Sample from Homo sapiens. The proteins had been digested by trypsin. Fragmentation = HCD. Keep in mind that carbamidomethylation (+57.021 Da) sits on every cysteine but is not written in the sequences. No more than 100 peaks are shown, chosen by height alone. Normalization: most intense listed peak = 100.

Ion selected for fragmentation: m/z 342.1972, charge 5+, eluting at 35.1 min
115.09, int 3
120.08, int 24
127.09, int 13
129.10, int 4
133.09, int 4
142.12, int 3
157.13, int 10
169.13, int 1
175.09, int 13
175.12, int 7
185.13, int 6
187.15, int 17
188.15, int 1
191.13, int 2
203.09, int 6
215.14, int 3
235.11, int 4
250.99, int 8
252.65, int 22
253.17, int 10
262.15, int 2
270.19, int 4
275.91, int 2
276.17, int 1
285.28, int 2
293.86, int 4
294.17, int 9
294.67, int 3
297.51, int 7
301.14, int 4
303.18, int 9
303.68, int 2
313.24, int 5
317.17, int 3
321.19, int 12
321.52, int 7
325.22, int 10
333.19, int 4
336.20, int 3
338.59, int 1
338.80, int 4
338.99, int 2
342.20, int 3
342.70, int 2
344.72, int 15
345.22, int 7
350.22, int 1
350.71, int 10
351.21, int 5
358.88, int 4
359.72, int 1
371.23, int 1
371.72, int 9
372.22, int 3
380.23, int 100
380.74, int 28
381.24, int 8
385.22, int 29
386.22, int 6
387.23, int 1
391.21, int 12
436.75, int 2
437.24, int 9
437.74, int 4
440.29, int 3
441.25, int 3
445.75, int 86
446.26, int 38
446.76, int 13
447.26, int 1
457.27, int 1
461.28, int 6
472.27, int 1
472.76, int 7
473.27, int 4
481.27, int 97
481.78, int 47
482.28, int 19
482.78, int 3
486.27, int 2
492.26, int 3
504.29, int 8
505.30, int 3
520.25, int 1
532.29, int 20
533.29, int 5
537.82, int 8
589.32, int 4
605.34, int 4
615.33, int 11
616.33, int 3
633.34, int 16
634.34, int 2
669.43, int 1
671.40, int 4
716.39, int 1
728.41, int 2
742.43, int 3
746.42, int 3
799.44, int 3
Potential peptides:
1. LRDFTLAMAARKASR: confident, 99%
Formula: C73H127N25O20S
Theoretical neutral mass: 1705.9410 Da
Precursor mass error: +5.0 ppm
Protein: Olfactomedin-like protein 3 (OLFML3, Q9NRN5)
Residues: 186-200
Organism: Homo sapiens
Matched peaks: 175.12 y1, 262.15 y2, 333.19 y3, 461.28 y4, 344.72 y6++, 380.23 y7++, 445.75 y8++, 297.51 y8+++, 481.27 y9++, 321.19 y9+++, 537.82 y10++, 358.88 y10+++, 270.19 b2, 385.22 b3, 532.29 b4, 633.34 b5, 317.17 b5++, 746.42 b6, 671.40 y6-NH3, 336.20 y6-NH3++, 742.43 y7-NH3, 371.23 y7-H2O++, 371.72 y7-NH3++, 436.75 y8-H2O++, 437.24 y8-NH3++, 472.27 y9-H2O++, 472.76 y9-NH3++, 253.17 b2-NH3, 127.09 b2-NH3++, 615.33 b5-H2O, 728.41 b6-H2O, 799.44 b7-H2O, 504.29 a4, 605.34 a5, 338.59 precursor-H2O^5, 342.20 precursor^5, 157.13 int(LA-CO), 175.09 int(AM-CO), 185.13 int(LA), 187.15 int(TL-CO), 203.09 int(AM), 215.14 int(TL), 520.25 int(RDFT), 120.08 immonium F, 188.15 int(TL-CO) M+1, 321.52 y9+++ M+1, 345.22 y6++ M+1, 372.22 y7-NH3++ M+1, 380.74 y7++ M+1, 381.24 y7++ M+2, 386.22 b3 M+1, 387.23 b3 M+2, 437.74 y8-NH3++ M+1, 446.26 y8++ M+1, 446.76 y8++ M+2, 447.26 y8++ M+3, 473.27 y9-NH3++ M+1, 481.78 y9++ M+1, 482.28 y9++ M+2, 482.78 y9++ M+3, 505.30 a4 M+1, 533.29 b4 M+1, 616.33 b5-H2O M+1, 634.34 b5 M+1